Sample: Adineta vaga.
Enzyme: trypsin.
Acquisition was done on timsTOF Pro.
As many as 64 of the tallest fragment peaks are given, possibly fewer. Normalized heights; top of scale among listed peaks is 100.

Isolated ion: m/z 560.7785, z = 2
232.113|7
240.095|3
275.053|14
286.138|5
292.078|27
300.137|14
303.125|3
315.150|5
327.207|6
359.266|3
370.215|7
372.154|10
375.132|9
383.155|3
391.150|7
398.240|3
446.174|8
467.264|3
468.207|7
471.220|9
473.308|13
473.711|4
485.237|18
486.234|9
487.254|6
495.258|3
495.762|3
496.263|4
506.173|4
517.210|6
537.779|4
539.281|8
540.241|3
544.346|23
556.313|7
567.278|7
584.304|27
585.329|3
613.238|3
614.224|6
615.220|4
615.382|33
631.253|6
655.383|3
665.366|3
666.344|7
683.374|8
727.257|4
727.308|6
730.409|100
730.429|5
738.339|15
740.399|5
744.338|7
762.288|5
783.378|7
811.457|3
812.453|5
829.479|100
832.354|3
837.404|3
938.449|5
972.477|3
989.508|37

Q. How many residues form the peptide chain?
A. 10 residues in total.

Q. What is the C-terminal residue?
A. K = lysine.

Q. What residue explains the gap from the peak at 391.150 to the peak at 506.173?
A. Spacing 115.023 -> aspartate (D), residue mass 115.027.

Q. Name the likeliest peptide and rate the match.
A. MC(cam)VDAANLVK - 99%

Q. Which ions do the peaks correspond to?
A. 286.138: internal-VDA, 292.078: b2, 359.266: y3, 372.154: internal-DAAN, 375.132: internal-C(cam)VD, 391.150: b3, 398.240: internal-ANLV, 473.308: y4, 495.258: y9^2+, 495.762: y9^2+ M+1, 496.263: y9^2+ M+2, 506.173: b4, 544.346: y5, 615.382: y6, 730.409: y7, 762.288: b7, 812.453: y8-NH3, 829.479: y8, 972.477: y9-NH3, 989.508: y9

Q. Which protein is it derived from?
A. T-complex protein 1 subunit alpha (EDS130_LOCUS22878, A0A814T2I4, Adineta ricciae), residues 168 to 177; the same sequence is also encoded elsewhere (other genes: 11).

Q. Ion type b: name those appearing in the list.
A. b2, b3, b4 and b7.

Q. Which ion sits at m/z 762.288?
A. The identity of the m/z 762.288 peak is b7: the first 7 residues (MCVDAAN), charge 1+.

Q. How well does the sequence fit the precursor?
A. The deviation from the calculated m/z of 560.7781 is +0.7 ppm.